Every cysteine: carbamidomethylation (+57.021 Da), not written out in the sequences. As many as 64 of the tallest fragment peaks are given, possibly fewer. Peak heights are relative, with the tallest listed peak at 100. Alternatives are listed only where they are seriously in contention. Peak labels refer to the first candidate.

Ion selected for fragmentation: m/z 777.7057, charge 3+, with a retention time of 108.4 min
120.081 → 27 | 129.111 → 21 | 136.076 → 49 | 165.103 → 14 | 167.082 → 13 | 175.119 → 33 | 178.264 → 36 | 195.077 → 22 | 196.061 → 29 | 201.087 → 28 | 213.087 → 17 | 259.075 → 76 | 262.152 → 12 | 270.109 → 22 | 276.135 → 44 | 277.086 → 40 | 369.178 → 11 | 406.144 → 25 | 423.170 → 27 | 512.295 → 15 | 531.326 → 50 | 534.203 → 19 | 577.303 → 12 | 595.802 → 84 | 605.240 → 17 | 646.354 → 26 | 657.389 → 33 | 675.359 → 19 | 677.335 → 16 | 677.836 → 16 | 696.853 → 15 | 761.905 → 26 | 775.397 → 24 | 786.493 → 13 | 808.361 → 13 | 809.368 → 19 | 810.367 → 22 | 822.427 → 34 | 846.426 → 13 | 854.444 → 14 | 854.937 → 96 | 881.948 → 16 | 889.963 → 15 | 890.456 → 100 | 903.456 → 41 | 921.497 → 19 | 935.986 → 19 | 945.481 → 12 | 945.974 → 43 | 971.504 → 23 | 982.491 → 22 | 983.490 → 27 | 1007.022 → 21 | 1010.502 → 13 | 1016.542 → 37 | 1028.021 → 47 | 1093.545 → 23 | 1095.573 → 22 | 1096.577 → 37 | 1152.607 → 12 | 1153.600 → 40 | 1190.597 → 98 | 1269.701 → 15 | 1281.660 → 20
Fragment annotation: 120.081 [Imm-F], 175.119 [y1], 213.087 [b2-CH4SO], 259.075 [b2-H2O], 276.135 [int(FQ)], 277.086 [b2], 406.144 [b3-H2O], 423.170 [int(M(ox)FQ)], 531.326 [y5], 534.203 [b4-H2O], 577.303 [y10++], 605.240 [b5-H2O], 646.354 [y6], 696.853 [y12-NH3++], 761.905 [y13++], 775.397 [y7], 846.426 [y15-NH3++], 854.937 [y15++], 881.948 [y16-NH3++], 890.456 [y16++], 903.456 [y8], 945.481 [y17-H2O++], 945.974 [y17-NH3++], 1016.542 [y9], 1028.021 [y18++], 1153.600 [y10], 1281.660 [y11]
Assignment: EM(ox)FQAGELQQHLQEN(deam)GVTVR (confidence 0.99)
Calculated mass: 2330.0961 Da; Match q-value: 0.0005; Protein: Glutaredoxin (grlA, Q2K7V2); Position in protein: 89-108; Neutral mass: 2330.095 Da

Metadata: This sample is of Rhizobium etli CFN 42 origin. Conditions of this sample: strain: CFN42; material: free-living cells; setting: free-living culture; time: 6 h growth; medium: minimal medium with ammonium chloride and succinate. Digested with trypsin. Precursors were fragmented using HCD; instrument: LTQ.